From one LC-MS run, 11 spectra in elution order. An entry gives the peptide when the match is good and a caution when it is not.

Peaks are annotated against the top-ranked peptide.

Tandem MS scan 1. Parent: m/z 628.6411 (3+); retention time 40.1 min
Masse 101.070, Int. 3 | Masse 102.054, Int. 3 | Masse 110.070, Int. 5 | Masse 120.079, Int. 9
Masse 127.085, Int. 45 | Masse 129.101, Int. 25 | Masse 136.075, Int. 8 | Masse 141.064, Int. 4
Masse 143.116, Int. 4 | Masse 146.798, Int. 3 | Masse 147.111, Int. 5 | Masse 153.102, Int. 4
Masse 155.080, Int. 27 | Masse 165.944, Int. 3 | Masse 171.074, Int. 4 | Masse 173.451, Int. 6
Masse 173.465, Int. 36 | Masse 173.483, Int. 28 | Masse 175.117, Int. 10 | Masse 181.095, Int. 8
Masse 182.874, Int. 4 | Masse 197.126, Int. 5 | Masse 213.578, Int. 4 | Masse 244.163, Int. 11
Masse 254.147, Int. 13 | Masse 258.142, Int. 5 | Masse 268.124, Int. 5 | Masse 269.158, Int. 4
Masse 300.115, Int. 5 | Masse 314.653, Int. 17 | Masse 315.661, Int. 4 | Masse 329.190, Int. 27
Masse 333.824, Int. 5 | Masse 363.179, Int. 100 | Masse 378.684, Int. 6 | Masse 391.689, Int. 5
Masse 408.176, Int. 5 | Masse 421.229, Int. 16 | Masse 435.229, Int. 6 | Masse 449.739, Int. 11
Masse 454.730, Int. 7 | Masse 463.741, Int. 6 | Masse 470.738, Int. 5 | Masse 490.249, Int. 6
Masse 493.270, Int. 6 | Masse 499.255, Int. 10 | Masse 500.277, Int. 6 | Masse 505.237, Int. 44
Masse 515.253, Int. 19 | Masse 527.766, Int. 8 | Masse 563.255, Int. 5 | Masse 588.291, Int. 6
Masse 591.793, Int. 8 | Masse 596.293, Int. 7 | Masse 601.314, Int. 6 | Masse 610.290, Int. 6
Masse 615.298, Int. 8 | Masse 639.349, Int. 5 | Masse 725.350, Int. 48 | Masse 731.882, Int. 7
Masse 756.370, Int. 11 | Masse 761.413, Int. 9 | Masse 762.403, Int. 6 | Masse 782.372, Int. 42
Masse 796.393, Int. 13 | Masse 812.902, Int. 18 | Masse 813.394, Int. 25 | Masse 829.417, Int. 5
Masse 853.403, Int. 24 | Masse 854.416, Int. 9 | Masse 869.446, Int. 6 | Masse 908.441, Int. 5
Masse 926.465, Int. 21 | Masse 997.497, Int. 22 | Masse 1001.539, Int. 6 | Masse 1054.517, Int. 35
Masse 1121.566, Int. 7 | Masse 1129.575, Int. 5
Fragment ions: nothing assigned
Candidates: not identified

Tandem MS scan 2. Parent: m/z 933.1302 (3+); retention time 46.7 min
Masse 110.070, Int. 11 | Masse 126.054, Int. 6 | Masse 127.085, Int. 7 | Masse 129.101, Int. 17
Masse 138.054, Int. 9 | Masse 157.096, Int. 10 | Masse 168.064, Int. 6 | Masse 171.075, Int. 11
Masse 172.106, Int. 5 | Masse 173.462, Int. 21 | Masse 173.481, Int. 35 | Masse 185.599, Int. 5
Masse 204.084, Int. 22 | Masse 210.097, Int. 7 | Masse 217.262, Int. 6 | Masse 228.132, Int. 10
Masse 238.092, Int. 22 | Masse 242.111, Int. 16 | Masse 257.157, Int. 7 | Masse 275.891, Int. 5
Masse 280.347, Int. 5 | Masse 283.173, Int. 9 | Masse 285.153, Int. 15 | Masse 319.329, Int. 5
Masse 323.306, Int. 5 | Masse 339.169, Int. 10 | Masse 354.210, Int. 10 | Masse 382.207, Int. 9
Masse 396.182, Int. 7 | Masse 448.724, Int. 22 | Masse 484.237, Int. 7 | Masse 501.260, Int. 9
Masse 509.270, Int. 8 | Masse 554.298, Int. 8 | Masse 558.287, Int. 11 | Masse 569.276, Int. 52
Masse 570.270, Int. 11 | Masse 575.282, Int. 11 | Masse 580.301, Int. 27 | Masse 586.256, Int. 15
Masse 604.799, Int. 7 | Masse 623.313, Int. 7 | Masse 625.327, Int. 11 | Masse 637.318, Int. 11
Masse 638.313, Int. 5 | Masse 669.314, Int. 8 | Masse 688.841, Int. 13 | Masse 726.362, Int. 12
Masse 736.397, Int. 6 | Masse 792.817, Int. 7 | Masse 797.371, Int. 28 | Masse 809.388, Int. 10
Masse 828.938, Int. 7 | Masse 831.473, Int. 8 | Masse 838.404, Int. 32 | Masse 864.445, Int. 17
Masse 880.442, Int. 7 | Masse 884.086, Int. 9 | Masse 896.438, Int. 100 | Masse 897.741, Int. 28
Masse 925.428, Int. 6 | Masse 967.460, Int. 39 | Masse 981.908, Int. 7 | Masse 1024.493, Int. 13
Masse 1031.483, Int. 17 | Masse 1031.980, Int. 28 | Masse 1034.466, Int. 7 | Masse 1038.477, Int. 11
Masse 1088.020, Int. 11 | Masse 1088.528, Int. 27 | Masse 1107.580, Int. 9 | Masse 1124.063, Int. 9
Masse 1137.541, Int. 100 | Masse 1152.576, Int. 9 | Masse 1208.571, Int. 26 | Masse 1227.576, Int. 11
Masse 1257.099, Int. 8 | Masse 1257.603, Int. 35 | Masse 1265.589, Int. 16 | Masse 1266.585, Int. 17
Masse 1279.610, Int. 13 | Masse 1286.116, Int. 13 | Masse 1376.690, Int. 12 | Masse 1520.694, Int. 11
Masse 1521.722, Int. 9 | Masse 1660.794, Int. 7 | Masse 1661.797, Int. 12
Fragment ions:
501.26  y5
558.29  y6 +G
726.36  y8 +PA
896.44  y10 +P(ox)G
448.72  y10^2+
484.24  y11^2+ +A
1024.49  y12 +G
1137.54  y13 +P(ox)
569.28  y13^2+
1208.57  y14 +A
604.80  y14^2+
1265.59  y15 +G
967.46  y22^2+
1031.48  y24^2+ +GA
1088.02  y25^2+ +L
1257.10  y29^2+
157.10  b2 +GV
228.13  b3 +A
285.15  b4 +G
382.21  b5 +P
623.31  b8 +P(ox)GA
736.40  b9 +L
864.45  b11 +GA
1660.79  b20
129.10  a2
257.16  a4
354.21  a5
171.08  internal P(ox)G
242.11  internal P(ox)GA
283.17  internal PGK
396.18  internal P(ox)GPAG
509.27  internal PP(ox)GALG
1031.98  y24^2+ isotope
1088.53  y25^2+ isotope
1266.59  y15 isotope
1661.80  b20 isotope
Candidates:
- GVAGPP(ox)GALGAPGKDGDVGAP(ox)GAP(ox)GPAGPAGEK (35%)
- other (65%)

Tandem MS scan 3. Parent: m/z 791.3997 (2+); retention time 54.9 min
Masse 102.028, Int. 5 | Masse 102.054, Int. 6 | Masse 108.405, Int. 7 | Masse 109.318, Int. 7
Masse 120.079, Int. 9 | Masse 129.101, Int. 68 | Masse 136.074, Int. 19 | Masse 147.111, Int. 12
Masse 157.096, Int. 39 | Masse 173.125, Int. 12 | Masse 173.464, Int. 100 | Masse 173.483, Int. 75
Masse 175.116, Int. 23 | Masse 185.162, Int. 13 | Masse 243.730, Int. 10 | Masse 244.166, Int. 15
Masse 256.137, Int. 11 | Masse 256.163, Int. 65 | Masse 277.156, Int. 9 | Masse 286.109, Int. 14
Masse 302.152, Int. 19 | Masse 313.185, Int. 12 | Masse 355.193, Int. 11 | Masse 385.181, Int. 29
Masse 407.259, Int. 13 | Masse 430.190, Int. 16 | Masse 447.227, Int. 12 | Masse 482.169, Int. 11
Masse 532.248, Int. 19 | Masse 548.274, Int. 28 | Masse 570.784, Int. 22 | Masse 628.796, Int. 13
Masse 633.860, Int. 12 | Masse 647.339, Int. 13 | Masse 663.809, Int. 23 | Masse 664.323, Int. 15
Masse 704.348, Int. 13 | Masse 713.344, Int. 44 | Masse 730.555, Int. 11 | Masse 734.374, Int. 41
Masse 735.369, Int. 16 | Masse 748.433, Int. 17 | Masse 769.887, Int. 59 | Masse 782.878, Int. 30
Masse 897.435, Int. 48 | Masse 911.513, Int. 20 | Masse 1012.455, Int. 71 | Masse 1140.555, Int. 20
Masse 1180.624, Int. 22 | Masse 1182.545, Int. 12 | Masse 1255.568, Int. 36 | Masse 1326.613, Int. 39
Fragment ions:
175.12  y1 +R
447.23  y4 +ANS
548.27  y5 +T
647.34  y6 +V
734.37  y7 +S
897.44  y8 +Y
1012.46  y9 +D
1140.56  y10 +K
570.78  y10^2+
1255.57  y11 +D
1326.61  y12 +A
663.81  y12^2+
713.34  y13^2+ +V
157.10  b1 +(carb)-I
256.16  b2 +V
129.10  a1
782.88  prec-17^2+
430.19  internal ADKD
136.07  Y immonium
Candidates:
- (carb)-IVADKDYSVTANSR (85%)
- other (15%)
Intensity explained: 51% | Bond coverage: 11 of 13

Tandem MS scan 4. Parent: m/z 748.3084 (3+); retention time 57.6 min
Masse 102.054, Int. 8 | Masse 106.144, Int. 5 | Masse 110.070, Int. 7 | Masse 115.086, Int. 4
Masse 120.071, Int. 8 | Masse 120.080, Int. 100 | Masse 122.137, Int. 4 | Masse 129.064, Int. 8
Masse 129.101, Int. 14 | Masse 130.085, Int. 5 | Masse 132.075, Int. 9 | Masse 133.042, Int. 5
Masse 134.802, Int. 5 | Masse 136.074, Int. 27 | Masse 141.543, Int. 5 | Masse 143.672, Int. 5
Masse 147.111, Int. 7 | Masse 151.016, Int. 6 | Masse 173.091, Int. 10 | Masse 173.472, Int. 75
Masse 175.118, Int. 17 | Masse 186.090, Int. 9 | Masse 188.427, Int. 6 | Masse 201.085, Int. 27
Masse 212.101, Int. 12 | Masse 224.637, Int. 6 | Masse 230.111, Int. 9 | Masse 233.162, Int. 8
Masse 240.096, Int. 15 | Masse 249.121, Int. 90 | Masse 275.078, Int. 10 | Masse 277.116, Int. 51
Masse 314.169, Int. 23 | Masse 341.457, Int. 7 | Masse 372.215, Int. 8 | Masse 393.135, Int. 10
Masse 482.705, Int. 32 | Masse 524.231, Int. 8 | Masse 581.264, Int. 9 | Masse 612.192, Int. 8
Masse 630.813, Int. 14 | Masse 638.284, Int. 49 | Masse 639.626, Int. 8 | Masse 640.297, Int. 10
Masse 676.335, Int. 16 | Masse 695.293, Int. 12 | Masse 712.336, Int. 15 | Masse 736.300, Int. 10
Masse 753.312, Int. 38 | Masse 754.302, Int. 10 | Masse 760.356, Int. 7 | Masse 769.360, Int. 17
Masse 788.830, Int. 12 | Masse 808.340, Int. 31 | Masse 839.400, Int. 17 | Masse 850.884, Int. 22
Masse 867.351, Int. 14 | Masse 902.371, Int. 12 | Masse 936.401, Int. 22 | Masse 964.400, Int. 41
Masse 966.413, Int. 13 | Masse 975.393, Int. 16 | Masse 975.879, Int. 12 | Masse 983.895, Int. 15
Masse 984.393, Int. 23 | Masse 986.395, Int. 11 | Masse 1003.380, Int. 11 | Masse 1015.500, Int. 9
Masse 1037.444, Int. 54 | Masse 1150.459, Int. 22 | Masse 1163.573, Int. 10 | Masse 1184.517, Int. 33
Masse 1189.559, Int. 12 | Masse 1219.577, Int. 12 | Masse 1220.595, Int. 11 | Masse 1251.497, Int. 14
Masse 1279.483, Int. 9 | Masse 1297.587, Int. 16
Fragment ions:
175.12  y1 +R
581.26  y5
638.28  y6 +G
753.31  y7 +N(deam)
867.35  y8 +N
964.40  y9 +P
482.71  y9^2+
902.37  y16^2+
983.90  y17^2+ +Y
277.12  b2 +FE
1150.46  b9
1279.48  b10 +E
249.12  a2
1251.50  a10
212.10  internal PN
393.14  internal YND
102.05  E immonium
110.07  H immonium
120.08  F immonium
136.07  Y immonium
984.39  y17^2+ isotope
Candidates:
- FEYNDWHTGEPNN(deam)GGGYER (99%)
Intensity explained: 44% | Bond coverage: 9 of 18

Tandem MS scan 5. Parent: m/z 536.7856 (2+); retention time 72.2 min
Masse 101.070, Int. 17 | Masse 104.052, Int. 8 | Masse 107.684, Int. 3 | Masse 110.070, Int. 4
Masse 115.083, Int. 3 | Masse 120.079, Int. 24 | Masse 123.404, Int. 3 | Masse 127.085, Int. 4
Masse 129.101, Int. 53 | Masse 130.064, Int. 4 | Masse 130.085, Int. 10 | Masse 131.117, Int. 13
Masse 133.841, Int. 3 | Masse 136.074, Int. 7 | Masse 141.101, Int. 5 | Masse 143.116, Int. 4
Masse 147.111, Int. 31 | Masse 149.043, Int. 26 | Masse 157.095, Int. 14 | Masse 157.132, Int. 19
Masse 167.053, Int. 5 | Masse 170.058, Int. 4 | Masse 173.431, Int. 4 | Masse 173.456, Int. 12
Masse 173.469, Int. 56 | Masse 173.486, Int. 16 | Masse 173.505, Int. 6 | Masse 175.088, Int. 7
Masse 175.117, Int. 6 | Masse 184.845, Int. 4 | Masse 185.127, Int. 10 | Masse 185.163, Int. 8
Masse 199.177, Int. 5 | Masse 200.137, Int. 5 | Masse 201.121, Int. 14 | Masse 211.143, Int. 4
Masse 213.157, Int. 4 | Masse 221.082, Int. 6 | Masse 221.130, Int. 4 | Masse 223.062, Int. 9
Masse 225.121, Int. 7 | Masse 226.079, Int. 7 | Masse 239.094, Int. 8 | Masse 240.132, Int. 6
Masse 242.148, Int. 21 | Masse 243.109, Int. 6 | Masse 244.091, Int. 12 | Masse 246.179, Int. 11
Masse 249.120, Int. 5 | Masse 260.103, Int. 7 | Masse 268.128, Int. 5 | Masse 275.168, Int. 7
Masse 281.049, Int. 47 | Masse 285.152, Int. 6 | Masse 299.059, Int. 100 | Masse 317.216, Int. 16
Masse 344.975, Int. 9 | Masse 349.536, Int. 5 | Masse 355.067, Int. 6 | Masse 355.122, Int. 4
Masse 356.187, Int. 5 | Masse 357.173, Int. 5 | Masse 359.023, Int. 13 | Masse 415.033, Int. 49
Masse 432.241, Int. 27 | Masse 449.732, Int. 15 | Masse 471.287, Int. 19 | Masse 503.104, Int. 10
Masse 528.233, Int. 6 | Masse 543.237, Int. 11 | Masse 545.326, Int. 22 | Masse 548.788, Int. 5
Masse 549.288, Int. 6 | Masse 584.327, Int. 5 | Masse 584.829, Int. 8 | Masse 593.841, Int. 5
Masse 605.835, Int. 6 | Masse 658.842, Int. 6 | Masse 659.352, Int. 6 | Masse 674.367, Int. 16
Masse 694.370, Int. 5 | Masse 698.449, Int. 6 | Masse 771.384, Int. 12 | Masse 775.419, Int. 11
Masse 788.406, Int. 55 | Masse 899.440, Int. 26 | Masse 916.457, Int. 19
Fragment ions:
147.11  y1 +K
246.18  y2 +V
317.22  y3 +A
432.24  y4 +D
545.33  y5 +I
674.37  y6 +E
788.41  y7 +N
916.46  y8 +Q
157.10  b1 +(carb)-L
285.15  b2 +Q
528.23  b4 +NE
130.09  y1-17
771.38  y7-17
899.44  y8-17
449.73  y8-18^2+
268.13  b2-17
129.10  a1
357.17  internal NEI
101.07  Q immonium
Candidates:
- (carb)-LQNEIDAVK (90%)
Intensity explained: 33% | Bond coverage: 8 of 8

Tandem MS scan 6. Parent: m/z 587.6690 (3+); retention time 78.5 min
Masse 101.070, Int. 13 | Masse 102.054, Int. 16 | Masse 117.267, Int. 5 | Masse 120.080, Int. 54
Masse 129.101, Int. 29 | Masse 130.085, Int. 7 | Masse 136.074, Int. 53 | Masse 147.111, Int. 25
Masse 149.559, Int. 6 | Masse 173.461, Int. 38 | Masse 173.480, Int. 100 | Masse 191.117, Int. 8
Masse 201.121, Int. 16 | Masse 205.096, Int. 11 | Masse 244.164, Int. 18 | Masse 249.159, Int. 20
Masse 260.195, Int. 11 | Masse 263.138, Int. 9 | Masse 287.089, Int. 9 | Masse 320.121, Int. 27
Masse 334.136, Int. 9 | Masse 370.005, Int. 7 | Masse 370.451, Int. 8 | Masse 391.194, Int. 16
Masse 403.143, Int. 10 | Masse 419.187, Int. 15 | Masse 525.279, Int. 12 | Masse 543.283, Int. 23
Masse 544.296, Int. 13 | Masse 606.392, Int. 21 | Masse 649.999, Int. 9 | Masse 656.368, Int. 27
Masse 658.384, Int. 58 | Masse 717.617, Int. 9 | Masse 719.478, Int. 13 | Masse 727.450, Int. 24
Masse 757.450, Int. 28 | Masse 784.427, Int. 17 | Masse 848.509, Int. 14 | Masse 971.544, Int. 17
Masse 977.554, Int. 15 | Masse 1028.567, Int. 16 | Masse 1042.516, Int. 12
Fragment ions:
147.11  y1 +K
606.39  y5
719.48  y6 +I
848.51  y7 +E
977.55  y8 +E
543.28  b4
656.37  b5 +L
784.43  b6 +Q
1042.52  b8 +EE
129.10  y1-18
130.09  y1-17
544.30  y9-18^2+
525.28  b4-18
263.14  b4-18^2+
101.07  Q immonium
102.05  E immonium
120.08  F immonium
Candidates:
- (carb)-RIETLQEEIAFLKK (75%)
- other (25%)

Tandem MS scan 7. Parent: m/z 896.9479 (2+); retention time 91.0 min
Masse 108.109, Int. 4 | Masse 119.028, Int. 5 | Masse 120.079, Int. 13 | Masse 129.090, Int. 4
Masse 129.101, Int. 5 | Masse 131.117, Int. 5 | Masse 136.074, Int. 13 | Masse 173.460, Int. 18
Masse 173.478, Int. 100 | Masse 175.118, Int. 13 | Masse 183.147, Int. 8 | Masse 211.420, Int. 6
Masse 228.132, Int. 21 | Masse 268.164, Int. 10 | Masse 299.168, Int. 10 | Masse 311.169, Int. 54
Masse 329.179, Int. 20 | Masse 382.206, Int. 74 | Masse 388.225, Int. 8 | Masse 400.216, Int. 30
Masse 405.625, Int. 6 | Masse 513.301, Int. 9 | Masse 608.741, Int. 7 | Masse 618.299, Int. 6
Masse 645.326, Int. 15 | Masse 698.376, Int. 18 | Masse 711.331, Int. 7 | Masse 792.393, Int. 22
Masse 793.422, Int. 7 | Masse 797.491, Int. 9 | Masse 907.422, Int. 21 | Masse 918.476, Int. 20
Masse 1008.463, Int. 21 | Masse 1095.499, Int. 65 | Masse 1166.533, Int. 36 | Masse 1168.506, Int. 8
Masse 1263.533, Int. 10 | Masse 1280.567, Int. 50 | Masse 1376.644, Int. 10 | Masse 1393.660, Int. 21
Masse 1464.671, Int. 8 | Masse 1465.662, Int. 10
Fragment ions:
175.12  y1 +R
388.23  y3 +NV
645.33  y5 +QE
792.39  y6 +F
907.42  y7 +D
1008.46  y8 +T
1095.50  y9 +S
1166.53  y10 +A
1280.57  y11 +N
1393.66  y12 +L
228.13  b2 +(carb)-AL
329.18  b3 +T
400.22  b4 +A
513.30  b5 +L
698.38  b7 +NA
1376.64  y12-17
311.17  b3-18
382.21  b4-18
299.17  internal ALN
120.08  F immonium
Candidates:
- (carb)-ALTALNASTDFQENVR (85%)
- other (15%)
Intensity explained: 66% | Bond coverage: 12 of 15

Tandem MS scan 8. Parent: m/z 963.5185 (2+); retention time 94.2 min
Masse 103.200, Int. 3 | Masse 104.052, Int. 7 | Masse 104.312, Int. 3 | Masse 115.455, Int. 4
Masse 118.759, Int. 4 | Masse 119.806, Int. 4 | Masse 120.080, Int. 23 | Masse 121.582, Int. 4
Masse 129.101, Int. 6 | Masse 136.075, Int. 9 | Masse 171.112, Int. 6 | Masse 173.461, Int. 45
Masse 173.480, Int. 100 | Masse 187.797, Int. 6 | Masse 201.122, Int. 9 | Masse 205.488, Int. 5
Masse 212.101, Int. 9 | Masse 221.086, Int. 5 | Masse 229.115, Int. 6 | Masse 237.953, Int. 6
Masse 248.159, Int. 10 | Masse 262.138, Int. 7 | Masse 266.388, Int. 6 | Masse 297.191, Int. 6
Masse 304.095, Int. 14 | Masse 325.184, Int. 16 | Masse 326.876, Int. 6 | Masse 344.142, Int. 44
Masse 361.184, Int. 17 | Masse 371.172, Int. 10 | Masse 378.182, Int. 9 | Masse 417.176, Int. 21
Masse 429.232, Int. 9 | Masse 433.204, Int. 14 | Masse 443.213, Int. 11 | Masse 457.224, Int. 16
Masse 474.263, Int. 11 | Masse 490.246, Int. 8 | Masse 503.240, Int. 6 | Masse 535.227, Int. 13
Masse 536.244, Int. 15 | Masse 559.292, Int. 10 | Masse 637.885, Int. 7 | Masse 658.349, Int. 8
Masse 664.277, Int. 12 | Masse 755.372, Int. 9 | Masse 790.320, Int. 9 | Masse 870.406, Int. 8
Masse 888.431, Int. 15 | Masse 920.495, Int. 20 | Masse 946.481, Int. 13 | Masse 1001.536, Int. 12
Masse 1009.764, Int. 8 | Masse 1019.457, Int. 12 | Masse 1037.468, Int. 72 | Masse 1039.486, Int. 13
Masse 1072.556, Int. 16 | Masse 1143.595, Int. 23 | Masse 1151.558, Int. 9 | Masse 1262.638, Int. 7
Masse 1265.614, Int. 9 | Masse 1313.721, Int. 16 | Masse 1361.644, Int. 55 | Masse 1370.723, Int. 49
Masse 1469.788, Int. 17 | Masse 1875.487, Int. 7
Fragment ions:
559.29  y4
888.43  y7 +SEL
1001.54  y8 +L
1072.56  y9 +A
1143.60  y10 +A
1313.72  y12 +GL
1370.72  y13 +G
1469.79  y14 +V
229.12  b2 +ID
344.14  b3 +D
457.22  b4 +L
129.10  y1-18
201.12  a2
429.23  a4
120.08  F immonium
Candidates:
- IDDLVGGLAALSELH(cam)AFK (40%)
- other (60%)

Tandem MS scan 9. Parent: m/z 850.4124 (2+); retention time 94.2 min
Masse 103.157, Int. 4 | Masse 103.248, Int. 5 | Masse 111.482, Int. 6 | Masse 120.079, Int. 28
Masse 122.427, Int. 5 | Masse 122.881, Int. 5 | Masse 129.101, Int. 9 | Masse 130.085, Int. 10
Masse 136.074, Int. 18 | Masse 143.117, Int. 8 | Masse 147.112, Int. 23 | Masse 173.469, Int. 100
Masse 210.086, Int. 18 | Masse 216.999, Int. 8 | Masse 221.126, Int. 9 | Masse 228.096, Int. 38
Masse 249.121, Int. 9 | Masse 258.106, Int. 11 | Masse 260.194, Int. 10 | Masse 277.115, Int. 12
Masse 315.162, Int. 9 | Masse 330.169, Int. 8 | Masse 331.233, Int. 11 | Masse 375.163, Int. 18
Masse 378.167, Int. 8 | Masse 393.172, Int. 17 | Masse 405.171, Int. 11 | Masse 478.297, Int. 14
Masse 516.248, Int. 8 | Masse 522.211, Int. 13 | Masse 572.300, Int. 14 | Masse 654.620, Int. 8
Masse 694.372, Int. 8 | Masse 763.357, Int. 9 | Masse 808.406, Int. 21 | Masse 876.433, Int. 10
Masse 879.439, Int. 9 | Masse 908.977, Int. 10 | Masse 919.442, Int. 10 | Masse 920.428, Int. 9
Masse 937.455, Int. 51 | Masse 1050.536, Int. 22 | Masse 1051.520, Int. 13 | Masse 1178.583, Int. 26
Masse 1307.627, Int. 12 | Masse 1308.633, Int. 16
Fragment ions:
147.11  y1 +K
260.19  y2 +I
331.23  y3 +A
478.30  y4 +F
694.37  y6 +SE
808.41  y7 +N
937.46  y8 +E
1050.54  y9 +I
1178.58  y10 +Q
1307.63  y11 +E
393.17  b3 +(carb)-TTF
522.21  b4 +E
763.36  b6 +QI
129.10  y1-18
130.09  y1-17
919.44  y8-18
920.43  y8-17
228.10  b2-18
375.16  b3-18
221.13  internal TF-28
249.12  internal TF
258.11  internal EQ
277.12  internal FE
405.17  internal FEQ
120.08  F immonium
1308.63  y11 isotope
Candidates:
- (carb)-TTFEQIENSEFAIK (90%)
Intensity explained: 61% | Bond coverage: 10 of 13

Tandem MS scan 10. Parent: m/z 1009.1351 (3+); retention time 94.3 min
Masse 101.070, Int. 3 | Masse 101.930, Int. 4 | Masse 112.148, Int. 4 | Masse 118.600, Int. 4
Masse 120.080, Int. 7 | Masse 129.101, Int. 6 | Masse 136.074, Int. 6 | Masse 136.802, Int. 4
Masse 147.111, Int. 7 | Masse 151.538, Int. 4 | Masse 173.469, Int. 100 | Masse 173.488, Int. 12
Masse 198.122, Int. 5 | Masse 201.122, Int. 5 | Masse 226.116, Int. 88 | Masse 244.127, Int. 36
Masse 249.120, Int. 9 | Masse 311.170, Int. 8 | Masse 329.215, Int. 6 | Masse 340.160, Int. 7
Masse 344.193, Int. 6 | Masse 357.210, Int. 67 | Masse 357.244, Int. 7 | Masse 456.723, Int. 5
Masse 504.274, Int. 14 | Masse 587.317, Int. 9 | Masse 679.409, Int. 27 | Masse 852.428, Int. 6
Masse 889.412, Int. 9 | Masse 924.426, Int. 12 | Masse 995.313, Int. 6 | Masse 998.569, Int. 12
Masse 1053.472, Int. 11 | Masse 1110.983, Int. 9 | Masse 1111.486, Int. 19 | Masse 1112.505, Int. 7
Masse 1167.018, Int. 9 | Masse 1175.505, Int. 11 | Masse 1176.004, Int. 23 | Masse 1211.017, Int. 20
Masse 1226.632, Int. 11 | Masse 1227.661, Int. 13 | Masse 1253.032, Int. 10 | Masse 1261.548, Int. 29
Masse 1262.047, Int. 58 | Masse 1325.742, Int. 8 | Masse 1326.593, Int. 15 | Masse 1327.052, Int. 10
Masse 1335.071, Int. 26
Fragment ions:
147.11  y1 +K
357.24  y3 +PL
679.41  y6 +PPQ
998.57  y8 +YR
924.43  y15^2+
1053.47  y17^2+ +EE
1110.98  y18^2+ +D
1175.51  y19^2+ +E
1211.02  y20^2+ +A
1261.55  y21^2+ +T
244.13  b2 +(carb)-SL
357.21  b3 +L
504.27  b4 +F
1335.07  b22^2+
129.10  y1-18
1253.03  y21-17^2+
226.12  b2-18
587.32  b5-18
329.22  a3
249.12  internal FT
101.07  Q immonium
120.08  F immonium
136.07  Y immonium
1111.49  y18^2+ isotope
1176.00  y19^2+ isotope
1262.05  y21^2+ isotope
Candidates:
- (carb)-SLLFTAEDEEAC(cam)C(cam)MVNNYRPPQPLK (90%)
Intensity explained: 67% | Bond coverage: 12 of 24

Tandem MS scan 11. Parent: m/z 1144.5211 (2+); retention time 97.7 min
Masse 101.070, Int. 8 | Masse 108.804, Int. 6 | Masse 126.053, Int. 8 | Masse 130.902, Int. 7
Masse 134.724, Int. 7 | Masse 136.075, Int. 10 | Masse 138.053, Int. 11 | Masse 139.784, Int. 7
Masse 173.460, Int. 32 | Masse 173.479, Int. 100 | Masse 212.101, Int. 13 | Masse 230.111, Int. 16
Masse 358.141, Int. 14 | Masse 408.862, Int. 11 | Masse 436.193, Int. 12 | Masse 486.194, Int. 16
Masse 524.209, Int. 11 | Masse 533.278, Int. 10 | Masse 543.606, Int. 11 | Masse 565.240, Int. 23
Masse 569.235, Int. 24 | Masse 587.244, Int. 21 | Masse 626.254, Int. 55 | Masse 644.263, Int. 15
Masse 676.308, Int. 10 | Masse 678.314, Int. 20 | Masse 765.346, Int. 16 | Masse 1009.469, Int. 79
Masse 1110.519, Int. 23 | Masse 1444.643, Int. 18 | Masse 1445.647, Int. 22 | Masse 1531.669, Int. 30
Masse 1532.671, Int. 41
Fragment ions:
436.19  y3 +TC(cam)R
565.24  y4 +E
678.31  y5 +L
765.35  y6 +S
1009.47  y8 +PF
1110.52  y9 +T
1444.64  y12 +GNY
1531.67  y13 +S
358.14  b3 +C(pyrocam)LT
486.19  b4 +Q
587.24  b5 +T
644.26  b6 +G
569.24  b5-18
626.25  b6-18
212.10  internal TQ-18
230.11  internal TQ
101.07  Q immonium
136.08  Y immonium
1445.65  y12 isotope
1532.67  y13 isotope
Candidates:
- C(pyrocam)LTQTGISGNYTPFSLETC(cam)R (70%)
- other (30%)

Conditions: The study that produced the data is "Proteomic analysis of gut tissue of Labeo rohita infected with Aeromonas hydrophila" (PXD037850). In terms of species, the sample is from Labeo rohita. The sample: material: intestine tissue; treatment: vehicle (PBS injection); time: 48 hours post infection. Cleavage enzyme: trypsin. Instrument: Orbitrap Fusion, HCD.